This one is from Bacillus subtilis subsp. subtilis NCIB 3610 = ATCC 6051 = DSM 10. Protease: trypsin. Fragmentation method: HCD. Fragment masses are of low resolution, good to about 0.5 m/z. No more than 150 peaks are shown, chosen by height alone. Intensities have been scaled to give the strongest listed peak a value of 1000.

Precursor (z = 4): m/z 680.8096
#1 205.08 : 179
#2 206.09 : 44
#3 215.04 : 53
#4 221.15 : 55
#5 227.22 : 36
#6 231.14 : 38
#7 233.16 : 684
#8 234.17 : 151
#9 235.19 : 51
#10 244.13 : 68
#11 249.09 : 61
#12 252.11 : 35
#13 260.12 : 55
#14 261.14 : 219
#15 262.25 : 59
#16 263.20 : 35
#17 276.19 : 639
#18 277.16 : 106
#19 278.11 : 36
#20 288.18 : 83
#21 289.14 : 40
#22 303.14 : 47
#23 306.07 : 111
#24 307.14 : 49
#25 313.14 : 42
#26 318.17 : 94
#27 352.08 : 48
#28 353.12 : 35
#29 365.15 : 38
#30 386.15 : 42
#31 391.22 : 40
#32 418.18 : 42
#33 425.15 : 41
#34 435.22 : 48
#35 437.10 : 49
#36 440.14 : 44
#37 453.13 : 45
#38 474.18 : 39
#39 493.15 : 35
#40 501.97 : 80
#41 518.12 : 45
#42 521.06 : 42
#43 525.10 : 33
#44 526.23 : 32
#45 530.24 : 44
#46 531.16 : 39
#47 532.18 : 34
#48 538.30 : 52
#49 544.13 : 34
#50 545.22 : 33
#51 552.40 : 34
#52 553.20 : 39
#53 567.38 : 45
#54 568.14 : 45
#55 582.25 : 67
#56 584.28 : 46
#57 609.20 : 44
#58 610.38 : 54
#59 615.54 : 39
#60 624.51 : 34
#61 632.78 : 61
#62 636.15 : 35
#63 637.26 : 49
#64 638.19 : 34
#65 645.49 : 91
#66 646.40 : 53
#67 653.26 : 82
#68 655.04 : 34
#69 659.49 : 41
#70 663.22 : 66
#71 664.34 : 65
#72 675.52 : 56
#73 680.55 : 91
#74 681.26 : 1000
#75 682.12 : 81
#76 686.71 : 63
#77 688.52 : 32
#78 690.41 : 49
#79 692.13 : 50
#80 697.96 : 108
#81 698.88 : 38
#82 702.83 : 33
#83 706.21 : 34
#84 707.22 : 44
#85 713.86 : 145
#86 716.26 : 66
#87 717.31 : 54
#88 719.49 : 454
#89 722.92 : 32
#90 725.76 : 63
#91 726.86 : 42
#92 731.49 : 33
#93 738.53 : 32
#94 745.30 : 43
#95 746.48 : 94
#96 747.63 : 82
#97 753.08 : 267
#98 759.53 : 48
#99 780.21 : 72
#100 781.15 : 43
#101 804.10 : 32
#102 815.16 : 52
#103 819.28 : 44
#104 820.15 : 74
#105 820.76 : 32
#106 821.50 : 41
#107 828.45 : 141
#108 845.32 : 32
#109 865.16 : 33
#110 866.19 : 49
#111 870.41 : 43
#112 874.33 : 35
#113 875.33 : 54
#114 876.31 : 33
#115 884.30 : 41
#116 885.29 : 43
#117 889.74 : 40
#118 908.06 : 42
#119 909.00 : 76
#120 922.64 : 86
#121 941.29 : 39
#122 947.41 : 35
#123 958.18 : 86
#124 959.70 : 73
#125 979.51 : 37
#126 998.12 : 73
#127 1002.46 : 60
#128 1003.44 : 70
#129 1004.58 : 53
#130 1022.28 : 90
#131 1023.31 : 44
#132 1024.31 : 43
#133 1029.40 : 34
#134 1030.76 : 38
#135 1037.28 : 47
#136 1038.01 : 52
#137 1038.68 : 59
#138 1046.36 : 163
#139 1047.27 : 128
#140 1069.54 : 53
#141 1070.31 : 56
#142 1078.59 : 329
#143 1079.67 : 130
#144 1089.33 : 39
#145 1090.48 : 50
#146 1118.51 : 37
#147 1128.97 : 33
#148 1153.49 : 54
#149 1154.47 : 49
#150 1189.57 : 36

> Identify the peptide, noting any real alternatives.
IFGFTPTNGMHNIHMNQGNAM(+15.99)DTR
Probability correct: 0.95
Competing matches: none

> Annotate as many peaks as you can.
233.16: a2
261.14: b2
276.19: y2
318.17: b3
391.22: y3
653.26: y17^3
663.22: b6
716.26: b13^2
753.08: y20^3
780.21: y7
781.15: y7 M+1
1022.28: y9
1023.31: y9 M+1
1153.49: y10
1154.47: y10 M+1

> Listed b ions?
b2, b3, b6 and b13.

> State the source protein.
Uncharacterized protein YukJ (yukJ, C0SPB1), residues 150 to 173.